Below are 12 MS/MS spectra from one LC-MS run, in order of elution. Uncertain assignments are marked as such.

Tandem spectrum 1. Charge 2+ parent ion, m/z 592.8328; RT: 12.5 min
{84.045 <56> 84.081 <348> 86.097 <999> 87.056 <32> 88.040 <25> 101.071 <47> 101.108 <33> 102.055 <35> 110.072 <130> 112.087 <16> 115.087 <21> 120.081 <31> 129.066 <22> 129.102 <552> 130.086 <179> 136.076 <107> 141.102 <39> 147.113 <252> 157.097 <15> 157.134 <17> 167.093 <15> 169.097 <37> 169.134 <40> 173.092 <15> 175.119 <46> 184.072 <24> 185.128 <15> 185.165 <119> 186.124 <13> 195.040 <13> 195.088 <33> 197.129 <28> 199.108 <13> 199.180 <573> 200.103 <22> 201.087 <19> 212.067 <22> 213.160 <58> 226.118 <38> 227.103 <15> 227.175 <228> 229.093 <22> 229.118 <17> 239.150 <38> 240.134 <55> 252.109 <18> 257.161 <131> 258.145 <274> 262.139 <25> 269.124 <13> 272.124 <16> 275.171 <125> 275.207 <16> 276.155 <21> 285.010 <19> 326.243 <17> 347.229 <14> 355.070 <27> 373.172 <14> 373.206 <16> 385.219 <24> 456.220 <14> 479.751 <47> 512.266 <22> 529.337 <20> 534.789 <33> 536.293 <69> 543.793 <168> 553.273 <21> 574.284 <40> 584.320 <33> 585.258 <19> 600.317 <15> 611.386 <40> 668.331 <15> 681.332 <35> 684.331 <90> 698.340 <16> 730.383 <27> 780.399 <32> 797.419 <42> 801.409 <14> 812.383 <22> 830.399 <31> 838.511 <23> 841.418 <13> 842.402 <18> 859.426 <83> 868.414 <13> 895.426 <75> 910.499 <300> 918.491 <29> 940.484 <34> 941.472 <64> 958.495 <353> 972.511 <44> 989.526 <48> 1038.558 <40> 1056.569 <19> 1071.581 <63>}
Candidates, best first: {"IIVQRPSDEK": "55%"}
Marked peaks: 84.045: E-18 immonium, 84.081: K-17 immonium, 86.097: L/I immonium, 88.040: D immonium, 101.071: Q immonium, 101.108: K immonium, 102.055: E immonium, 112.087: R-17 immonium, 129.102: y1-18, 130.086: y1-17, 147.113: y1, 185.165: internal IV-28, 199.180: a2, 213.160: internal IV, 227.175: b2, 258.145: y2-18, 276.155: y2, 326.243: b3, 373.172: y3-18, 456.220: internal RPSD, 479.751: y8(2+), 536.293: y9(2+), 584.320: p-17(2+), 841.418: y7-18, 842.402: y7-17, 859.426: y7, 940.484: y8-18, 941.472: y8-17, 958.495: y8, 1038.558: b9, 1071.581: y9

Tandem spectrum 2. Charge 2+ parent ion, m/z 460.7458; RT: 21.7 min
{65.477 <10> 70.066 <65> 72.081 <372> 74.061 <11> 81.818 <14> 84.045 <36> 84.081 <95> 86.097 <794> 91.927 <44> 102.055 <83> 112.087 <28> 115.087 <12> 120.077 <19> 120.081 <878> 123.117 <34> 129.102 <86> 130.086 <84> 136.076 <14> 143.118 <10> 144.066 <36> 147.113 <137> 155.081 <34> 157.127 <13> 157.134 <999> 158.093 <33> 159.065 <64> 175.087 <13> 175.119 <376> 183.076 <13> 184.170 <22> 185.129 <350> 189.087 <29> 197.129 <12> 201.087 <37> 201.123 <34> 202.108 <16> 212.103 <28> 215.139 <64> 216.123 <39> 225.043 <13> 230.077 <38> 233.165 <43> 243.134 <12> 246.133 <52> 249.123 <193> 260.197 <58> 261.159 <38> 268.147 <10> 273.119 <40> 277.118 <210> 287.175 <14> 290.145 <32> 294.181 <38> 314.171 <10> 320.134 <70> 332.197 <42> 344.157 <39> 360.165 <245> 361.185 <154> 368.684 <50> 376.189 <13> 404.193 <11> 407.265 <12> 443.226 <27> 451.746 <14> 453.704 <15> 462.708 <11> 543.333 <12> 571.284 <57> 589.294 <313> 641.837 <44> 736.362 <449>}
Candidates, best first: {"ALFEVADR": "65%"}
Marked peaks: 72.081: V immonium, 84.045: E-18 immonium, 86.097: L/I immonium, 102.055: E immonium, 112.087: R-17 immonium, 120.081: F immonium, 157.134: a2, 158.093: y1-17, 175.119: y1, 185.129: b2, 233.165: internal LF-28, 249.123: internal FE-28, 261.159: internal LF, 273.119: y2-17, 277.118: internal FE, 290.145: y2, 332.197: b3, 344.157: y3-17, 361.185: y3, 368.684: y6(2+), 376.189: internal FEV, 443.226: b4-18, 571.284: y5-18, 589.294: y5, 736.362: y6

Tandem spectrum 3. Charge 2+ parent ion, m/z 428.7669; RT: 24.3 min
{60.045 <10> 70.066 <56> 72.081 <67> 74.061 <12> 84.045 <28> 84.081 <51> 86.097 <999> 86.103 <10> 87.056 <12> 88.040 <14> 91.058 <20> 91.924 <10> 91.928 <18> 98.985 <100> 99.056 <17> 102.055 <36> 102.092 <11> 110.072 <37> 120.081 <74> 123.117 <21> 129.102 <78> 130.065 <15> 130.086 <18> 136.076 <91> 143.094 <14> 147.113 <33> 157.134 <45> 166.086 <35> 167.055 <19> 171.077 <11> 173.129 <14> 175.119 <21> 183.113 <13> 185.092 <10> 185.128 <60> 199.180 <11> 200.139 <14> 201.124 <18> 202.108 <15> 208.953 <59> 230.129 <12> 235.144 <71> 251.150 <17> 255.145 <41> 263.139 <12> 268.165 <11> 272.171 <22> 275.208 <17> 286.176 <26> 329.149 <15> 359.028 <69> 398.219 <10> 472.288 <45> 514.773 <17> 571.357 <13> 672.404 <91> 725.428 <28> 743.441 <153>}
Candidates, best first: not identified

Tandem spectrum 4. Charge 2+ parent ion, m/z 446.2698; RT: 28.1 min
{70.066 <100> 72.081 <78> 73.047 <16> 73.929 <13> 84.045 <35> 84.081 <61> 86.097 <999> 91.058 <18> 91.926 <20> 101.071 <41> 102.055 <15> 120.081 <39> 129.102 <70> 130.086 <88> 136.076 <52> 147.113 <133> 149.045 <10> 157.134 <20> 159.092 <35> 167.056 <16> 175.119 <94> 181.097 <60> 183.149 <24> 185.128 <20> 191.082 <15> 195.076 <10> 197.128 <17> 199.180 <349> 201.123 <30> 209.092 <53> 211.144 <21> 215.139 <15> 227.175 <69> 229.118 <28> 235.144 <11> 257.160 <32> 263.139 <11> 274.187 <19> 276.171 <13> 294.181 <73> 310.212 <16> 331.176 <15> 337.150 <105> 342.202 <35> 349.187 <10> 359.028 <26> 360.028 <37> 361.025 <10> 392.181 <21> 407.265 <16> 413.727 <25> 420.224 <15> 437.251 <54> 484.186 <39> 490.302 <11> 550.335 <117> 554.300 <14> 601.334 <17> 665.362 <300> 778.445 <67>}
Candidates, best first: {"LLDLYVR": "90%"}
Source protein: Single-stranded DNA-binding protein (ssb, B5Y875) | Location: 62-68 | Species: Coprothermobacter proteolyticus
Marked peaks: 72.081: V immonium, 86.097: L/I immonium, 136.076: Y immonium, 175.119: y1, 199.180: a2, 201.123: internal LD-28, 227.175: b2, 229.118: internal LD, 235.144: internal YV-28, 257.160: y2-17, 263.139: internal YV, 274.187: y2, 342.202: b3, 392.181: internal DLY, 420.224: y3-17, 437.251: y3, 550.335: y4, 665.362: y5, 778.445: y6

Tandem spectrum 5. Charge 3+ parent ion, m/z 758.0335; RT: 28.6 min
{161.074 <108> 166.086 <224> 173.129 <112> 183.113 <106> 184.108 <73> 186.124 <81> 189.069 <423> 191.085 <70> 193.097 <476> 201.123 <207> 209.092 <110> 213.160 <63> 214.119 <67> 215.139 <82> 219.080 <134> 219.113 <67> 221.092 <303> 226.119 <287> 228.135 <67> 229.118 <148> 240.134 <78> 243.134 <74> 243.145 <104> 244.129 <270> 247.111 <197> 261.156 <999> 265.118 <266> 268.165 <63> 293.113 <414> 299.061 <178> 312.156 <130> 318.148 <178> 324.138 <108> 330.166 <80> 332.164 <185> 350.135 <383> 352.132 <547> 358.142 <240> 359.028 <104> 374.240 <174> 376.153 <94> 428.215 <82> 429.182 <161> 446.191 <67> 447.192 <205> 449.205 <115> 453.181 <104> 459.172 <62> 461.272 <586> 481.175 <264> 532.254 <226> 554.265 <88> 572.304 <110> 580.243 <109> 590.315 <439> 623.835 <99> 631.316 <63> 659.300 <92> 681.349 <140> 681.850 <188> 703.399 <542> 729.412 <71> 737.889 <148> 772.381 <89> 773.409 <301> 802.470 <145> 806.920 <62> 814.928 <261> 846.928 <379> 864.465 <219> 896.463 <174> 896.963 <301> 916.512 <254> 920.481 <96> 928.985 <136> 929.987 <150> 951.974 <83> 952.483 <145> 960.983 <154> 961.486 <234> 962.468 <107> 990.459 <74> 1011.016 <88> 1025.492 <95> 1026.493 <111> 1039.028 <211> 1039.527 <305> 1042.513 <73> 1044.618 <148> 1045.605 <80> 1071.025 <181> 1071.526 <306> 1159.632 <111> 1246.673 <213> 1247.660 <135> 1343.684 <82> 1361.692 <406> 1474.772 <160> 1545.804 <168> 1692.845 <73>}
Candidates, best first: no reliable match

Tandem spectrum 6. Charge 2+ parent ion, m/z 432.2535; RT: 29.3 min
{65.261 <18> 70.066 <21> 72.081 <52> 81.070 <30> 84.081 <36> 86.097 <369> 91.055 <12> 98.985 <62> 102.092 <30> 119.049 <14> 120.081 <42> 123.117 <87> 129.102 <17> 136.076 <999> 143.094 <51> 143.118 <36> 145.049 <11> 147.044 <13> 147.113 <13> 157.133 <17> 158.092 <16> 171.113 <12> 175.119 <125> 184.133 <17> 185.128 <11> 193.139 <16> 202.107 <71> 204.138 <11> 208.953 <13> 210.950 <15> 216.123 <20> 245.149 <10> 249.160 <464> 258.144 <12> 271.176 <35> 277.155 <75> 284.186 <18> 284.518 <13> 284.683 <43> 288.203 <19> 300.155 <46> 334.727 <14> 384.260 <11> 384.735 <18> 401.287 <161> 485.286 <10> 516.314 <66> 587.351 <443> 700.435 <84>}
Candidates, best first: {"YLADLLR": "98%"}
Source protein: Redox-sensing transcriptional repressor Rex (rex, L7VRI1) | Location: 13-19 | Species: Thermoclostridium stercorarium
Marked peaks: 86.097: L/I immonium, 136.076: Y immonium, 157.133: internal LA-28, 158.092: y1-17, 175.119: y1, 185.128: internal LA, 249.160: a2, 271.176: y2-17, 277.155: b2, 288.203: y2, 300.155: internal LAD, 384.260: y3-17, 401.287: y3, 516.314: y4, 587.351: y5, 700.435: y6

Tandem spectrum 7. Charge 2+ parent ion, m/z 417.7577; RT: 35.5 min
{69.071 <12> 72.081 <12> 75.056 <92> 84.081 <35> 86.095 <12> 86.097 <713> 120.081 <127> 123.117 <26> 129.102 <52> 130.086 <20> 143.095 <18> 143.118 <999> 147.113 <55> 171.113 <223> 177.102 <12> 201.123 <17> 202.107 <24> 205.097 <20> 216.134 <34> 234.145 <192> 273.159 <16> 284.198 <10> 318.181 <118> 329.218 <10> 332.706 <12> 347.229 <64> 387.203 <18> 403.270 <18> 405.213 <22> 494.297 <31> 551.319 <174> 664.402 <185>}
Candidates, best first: {"GILGFLSK": "95%"}
Source protein: RNA-binding protein KhpB (jag, F4LV88) | Location: 40-47 | Species: Tepidanaerobacter acetatoxydans
Marked peaks: 84.081: K-17 immonium, 86.097: L/I immonium, 120.081: F immonium, 129.102: y1-18, 130.086: y1-17, 143.118: a2, 147.113: y1, 171.113: b2, 177.102: internal GF-28, 201.123: internal LS, 205.097: internal GF, 216.134: y2-18, 234.145: y2, 284.198: b3, 318.181: internal LGF, 329.218: y3-18, 332.706: y6(2+), 347.229: y3, 405.213: internal GFLS, 494.297: y4, 551.319: y5, 664.402: y6

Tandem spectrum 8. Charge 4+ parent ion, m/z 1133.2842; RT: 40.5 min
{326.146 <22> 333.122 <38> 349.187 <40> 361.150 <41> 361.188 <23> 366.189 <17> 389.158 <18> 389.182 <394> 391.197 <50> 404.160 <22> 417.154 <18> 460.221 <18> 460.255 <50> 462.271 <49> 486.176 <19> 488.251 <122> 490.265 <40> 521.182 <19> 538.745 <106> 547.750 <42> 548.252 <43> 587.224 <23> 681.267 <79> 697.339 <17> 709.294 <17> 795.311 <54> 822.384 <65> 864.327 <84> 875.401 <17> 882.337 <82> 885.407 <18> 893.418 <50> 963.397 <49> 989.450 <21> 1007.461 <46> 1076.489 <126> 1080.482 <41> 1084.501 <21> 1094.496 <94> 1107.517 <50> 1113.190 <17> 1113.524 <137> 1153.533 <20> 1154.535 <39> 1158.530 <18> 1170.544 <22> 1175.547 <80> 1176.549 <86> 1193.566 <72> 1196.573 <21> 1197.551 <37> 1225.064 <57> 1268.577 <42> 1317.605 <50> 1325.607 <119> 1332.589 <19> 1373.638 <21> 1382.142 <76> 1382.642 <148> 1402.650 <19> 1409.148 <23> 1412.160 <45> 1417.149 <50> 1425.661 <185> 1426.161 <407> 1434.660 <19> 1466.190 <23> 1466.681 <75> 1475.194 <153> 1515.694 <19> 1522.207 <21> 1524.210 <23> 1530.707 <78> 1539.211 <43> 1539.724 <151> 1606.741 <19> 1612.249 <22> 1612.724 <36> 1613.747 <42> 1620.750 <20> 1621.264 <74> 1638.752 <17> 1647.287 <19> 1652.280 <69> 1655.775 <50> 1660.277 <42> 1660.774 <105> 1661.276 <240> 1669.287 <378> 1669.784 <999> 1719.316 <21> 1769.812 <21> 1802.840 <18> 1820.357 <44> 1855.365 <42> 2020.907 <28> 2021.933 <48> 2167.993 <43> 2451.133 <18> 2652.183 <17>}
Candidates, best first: no reliable match

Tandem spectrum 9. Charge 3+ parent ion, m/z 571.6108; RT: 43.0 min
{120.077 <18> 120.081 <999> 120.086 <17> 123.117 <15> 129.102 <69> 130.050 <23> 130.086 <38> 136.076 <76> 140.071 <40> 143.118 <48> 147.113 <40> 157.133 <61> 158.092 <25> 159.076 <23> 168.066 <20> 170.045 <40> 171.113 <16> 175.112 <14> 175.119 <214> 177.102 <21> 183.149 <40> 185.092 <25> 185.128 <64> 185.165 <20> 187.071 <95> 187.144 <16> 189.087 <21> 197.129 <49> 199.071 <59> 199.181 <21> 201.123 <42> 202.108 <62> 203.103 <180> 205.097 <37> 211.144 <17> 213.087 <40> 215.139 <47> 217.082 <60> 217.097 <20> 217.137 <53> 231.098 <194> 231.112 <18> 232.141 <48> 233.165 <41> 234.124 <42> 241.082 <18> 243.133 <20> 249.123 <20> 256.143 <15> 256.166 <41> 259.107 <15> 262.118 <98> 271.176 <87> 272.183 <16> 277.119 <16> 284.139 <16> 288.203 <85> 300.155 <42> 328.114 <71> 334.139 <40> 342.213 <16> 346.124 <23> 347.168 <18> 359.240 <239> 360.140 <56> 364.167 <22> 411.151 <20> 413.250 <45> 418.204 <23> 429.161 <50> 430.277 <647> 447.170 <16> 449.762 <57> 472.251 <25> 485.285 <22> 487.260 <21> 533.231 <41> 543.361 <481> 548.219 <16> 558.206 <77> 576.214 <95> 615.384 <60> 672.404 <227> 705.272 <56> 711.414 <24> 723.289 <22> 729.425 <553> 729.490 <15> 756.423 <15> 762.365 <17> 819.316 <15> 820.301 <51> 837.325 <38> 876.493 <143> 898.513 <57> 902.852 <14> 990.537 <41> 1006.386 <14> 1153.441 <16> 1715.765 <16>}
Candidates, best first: unassigned

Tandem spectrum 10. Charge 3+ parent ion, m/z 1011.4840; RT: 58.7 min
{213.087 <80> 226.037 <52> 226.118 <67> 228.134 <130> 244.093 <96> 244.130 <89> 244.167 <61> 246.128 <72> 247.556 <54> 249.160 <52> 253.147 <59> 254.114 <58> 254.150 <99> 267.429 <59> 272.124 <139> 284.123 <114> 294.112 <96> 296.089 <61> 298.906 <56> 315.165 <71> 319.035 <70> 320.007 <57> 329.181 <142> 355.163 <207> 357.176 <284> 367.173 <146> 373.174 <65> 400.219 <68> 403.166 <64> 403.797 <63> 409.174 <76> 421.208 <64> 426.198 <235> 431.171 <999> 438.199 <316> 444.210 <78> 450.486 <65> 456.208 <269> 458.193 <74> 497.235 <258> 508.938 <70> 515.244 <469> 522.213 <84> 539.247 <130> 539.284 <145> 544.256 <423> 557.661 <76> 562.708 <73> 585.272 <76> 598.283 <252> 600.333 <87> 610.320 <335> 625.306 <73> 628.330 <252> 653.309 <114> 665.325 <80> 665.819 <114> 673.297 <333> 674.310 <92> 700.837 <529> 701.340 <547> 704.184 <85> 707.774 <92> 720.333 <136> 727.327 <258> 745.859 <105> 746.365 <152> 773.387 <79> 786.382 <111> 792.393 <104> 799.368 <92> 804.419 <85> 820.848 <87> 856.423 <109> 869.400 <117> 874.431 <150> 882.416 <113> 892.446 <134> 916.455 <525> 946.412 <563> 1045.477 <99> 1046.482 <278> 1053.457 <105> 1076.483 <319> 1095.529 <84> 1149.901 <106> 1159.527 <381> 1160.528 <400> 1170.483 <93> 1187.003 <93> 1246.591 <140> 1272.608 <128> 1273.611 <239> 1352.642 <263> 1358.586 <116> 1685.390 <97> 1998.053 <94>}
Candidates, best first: none found

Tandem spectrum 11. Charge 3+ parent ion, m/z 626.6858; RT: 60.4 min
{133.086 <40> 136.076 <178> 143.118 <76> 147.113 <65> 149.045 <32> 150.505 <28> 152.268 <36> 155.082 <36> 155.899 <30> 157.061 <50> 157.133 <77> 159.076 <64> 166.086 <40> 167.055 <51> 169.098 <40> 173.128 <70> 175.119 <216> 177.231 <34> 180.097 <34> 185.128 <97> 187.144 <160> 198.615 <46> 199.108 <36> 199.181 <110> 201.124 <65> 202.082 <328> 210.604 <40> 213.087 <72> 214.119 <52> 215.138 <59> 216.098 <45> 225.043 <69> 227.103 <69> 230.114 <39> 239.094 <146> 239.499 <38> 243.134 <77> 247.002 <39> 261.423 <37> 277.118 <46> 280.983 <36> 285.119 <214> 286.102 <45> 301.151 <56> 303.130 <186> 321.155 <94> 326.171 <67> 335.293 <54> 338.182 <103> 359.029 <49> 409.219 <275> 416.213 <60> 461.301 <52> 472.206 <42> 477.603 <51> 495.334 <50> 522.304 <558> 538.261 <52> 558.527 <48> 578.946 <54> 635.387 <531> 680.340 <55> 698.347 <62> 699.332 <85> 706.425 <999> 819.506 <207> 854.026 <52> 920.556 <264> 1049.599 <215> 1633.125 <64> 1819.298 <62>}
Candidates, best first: no peptide assigned

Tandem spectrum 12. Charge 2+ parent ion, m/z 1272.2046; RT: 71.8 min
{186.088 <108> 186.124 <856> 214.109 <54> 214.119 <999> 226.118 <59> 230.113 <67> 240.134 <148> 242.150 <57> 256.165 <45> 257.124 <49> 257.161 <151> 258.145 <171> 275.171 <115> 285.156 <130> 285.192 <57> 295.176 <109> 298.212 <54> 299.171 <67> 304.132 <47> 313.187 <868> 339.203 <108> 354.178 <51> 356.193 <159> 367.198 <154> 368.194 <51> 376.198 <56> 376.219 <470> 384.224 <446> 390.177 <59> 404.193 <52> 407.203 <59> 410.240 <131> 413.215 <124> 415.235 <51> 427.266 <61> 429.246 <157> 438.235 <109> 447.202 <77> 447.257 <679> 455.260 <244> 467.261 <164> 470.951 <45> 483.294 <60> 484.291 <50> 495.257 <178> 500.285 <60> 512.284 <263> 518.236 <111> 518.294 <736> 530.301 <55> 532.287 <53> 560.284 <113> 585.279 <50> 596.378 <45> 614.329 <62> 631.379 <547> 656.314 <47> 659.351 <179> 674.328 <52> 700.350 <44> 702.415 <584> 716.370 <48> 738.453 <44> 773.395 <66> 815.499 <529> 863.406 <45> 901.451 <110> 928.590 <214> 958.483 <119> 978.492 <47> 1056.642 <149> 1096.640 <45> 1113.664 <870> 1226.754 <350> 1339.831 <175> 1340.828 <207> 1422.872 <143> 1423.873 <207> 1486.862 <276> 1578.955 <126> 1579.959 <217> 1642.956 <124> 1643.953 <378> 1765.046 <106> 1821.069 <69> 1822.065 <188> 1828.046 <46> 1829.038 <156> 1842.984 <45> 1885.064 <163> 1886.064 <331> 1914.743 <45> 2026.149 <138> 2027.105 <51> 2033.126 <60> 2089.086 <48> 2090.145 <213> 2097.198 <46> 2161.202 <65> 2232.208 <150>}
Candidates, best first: {"NVVAAGFGGQGVM(ox)LLGQILALAATQK": "99%"}
Source protein: Ketoisovalerate oxidoreductase subunit VorA (VOR) (2-oxoisovalerate oxidoreductase alpha chain) (2-oxoisovalerateferredoxin reductase subunit alpha) (COPRO5265_0787, B5Y8N7) | Location: 4-29 | Species: Coprothermobacter proteolyticus
Marked peaks: 186.088: internal GQ, 186.124: a2, 214.119: b2, 230.113: internal TQ, 242.150: internal QI, 256.165: internal ALA, 257.161: y2-18, 258.145: y2-17, 275.171: y2, 285.156: internal QGV, 285.192: a3, 295.176: b3-18, 298.212: internal ILA, 299.171: internal LGQ, 304.132: internal GVM(ox), 313.187: b3, 367.198: b4-17, 376.219: y3, 384.224: b4, 390.177: internal FGGQ, 427.266: a5, 429.246: y4-18, 438.235: b5-17, 447.257: y4, 455.260: b5, 484.291: a6, 495.257: b6-17, 500.285: y5-18, 512.284: b6, 518.294: y5, 631.379: y6, 659.351: b7, 702.415: y7, 716.370: b8, 773.395: b9, 815.499: y8, 901.451: b10, 928.590: y9, 958.483: b11, 1056.642: y10, 1096.640: y11-17, 1113.664: y11, 1226.754: y12, 1339.831: y13, 1340.828: y13+i, 1422.872: y14-64, 1423.873: y14-64+i, 1486.862: y14, 1578.955: y16-64, 1579.959: y16-64+i, 1642.956: y16, 1821.069: y19-64, 1828.046: y18, 1885.064: y19, 1886.064: y19+i

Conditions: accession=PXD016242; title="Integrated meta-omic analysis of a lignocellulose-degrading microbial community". Sample conditions: organism: SEM1b microbial consortium (Ruminiclostridium thermocellum, Coprothermobacter proteolyticus, Methanothermobacter thermautotrophicus and others); material: cells from culture; medium: spruce cellulose medium; time: 13 h. Digestion protease: trypsin. The fragmentation method was HCD, and the measurements were made on Q Exactive.